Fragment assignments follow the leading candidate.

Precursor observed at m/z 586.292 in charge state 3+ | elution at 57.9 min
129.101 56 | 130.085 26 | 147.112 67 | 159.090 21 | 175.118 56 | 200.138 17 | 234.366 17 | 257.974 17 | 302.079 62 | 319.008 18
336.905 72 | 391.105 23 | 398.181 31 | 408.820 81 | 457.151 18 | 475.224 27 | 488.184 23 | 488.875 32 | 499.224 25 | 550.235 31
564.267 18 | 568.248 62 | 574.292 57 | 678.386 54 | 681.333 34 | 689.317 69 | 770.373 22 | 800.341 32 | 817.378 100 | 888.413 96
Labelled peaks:
ion	m/z
immonium W	159.090
y_1	175.118
b_3	398.181
y_4	475.224
b_4	499.224
b_5-H2O	568.248
y_5	574.292
b_6-H2O	681.333
y_6	689.317
b_7	770.373
y_7-NH3	800.341
y_7	817.378
y_8	888.413
Proposed peptide: [Delta:H(2)C(2)]-ANWTSLAVAQDVNGER 85%; alternatively another sequence or form 15%
PTMs: an acetaldehyde adduct on the N-terminus
Monoisotopic mass: 1755.8540 Da
Explained intensity: 50%
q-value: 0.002
Organism: Saccharomyces cerevisiae
Neutral mass: 1755.854 Da

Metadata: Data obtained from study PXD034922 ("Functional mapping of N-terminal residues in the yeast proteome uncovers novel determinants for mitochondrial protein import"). The sample comes from Saccharomyces cerevisiae. Conditions of this sample: strain: BY4741; material: cells; genotype: ARD1-protein A tagged; treatment: bait Ard1p (NatA); extract: IgG affinity purification of translating ribosomes (sel-TRAP). Cleavage enzyme: trypsin. Mass spectrometer Q Exactive, fragmentation HCD.